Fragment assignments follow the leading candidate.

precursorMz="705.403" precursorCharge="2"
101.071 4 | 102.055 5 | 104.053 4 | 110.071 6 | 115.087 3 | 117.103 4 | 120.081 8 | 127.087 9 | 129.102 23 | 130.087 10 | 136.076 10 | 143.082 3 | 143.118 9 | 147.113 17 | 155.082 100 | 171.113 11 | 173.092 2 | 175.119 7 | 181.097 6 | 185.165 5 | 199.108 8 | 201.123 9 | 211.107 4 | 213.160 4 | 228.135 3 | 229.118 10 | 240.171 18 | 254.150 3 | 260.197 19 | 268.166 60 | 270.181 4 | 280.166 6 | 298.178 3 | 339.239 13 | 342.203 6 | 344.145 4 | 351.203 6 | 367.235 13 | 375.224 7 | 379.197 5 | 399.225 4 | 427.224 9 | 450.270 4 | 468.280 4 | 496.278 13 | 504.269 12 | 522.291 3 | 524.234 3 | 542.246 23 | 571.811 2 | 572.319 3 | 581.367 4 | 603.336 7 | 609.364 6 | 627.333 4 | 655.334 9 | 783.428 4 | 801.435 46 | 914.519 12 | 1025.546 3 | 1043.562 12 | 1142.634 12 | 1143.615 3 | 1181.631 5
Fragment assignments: immonium E 102.06 | a2 127.09 | y1-18 129.10 | y1-17 130.09 | internal GI-28 143.12 | y1 147.11 | b2 155.08 | internal GI 171.11 | internal PT-18 181.10 | internal IV-28 185.17 | internal PT 199.11 | internal TV 201.12 | internal VE-18 211.11 | internal IV 213.16 | internal VE 229.12 | a3 240.17 | y2 260.20 | b3 268.17 | internal GIV 270.18 | internal PTV-18 280.17 | internal PTV 298.18 | a4 339.24 | internal IVE 342.20 | internal VED 344.15 | b4 367.24 | y3 375.22 | internal GIVE 399.23 | a5 468.28 | b5 496.28 | y4 504.27 | internal PTVED 542.25 | a6 581.37 | y5 603.34 | b6 609.36 | internal PTVEDL 655.33 | y7-18 783.43 | y7 801.44 | y8 914.52 | y9-18 1025.55 | y9 1043.56 | y10 1142.63
First choice: PGIVELPTVEDLK
Posterior probability: 99%
PTMs: none
Calculated monoisotopic mass: 1408.7813 Da
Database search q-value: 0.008
Measured neutral mass: 1408.791 Da
Peptide ends: one end was not made by the enzyme
Stretches of unproven order: P1-G2, P7-T8

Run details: The origin of the sample is Felis catus. Recorded for this sample: material: brain tissue; health: healthy. Digestion of the proteins employed trypsin. MS2 spectra: HCD, acquired on Q Exactive HF.